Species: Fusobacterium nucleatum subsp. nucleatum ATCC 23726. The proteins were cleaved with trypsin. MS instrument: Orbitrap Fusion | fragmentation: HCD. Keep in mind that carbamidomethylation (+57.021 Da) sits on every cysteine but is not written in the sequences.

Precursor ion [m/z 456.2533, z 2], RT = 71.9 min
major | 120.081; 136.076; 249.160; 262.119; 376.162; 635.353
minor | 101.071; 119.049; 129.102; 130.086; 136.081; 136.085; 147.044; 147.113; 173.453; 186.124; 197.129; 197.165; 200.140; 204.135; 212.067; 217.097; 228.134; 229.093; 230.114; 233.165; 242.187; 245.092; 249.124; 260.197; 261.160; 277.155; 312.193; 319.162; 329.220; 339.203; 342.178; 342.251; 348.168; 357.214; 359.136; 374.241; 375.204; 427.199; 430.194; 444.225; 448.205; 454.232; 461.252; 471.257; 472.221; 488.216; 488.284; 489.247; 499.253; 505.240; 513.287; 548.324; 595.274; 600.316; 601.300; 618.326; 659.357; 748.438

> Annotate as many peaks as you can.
[(147.113, "y1"), (260.197, "y2"), (374.241, "y3"), (488.284, "y4"), (635.353, "y5"), (748.438, "y6"), (277.155, "b2"), (129.102, "y1-H2O"), (130.086, "y1-NH3"), (242.187, "y2-H2O"), (357.214, "y3-NH3"), (471.257, "y4-NH3"), (618.326, "y5-NH3"), (249.160, "a2"), (200.140, "internal-NL-CO"), (228.134, "internal-NL"), (229.093, "internal-NN"), (233.165, "internal-IF-CO"), (261.160, "internal-IF"), (262.119, "internal-FN"), (342.178, "internal-NNL"), (375.204, "internal-IFN"), (376.162, "internal-FNN"), (489.247, "internal-IFNN"), (120.081, "immonium F"), (136.076, "immonium Y")]

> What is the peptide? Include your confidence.
YIFNNLK
Conf.: 95%
Other possibilities: YIFNNIK (prob. 5%)
Mass alone cannot separate the I and L versions.

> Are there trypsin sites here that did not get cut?
Zero.

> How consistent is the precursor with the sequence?
Computed m/z 456.2529, giving +0.9 ppm error.

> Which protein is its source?
Lysine 5,6-aminomutase alpha subunit (FN1863, Q8RHX7), residues 430 to 436.

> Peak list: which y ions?
y1, y2, y3, y4, y5 and y6.